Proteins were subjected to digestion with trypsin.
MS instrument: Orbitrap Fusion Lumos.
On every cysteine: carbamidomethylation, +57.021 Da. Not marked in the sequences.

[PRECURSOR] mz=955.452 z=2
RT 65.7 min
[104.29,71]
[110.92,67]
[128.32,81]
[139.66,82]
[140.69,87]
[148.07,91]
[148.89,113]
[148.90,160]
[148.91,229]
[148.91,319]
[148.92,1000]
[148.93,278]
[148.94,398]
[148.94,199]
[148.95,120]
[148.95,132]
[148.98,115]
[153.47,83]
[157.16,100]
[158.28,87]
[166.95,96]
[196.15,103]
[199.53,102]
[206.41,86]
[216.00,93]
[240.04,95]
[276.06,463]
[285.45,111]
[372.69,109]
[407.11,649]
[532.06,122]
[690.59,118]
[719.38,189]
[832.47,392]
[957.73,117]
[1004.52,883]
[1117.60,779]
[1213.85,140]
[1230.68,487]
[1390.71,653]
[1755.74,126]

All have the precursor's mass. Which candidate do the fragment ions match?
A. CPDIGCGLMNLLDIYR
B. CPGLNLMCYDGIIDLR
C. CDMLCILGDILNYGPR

It's C: CDMLCILGDILNYGPR.

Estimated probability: 99%
Assignments: y6 = 719.38, y7 = 832.47, y9 = 1004.52, y10 = 1117.60, y11 = 1230.68, y12 = 1390.71, b2 = 276.06, b3 = 407.11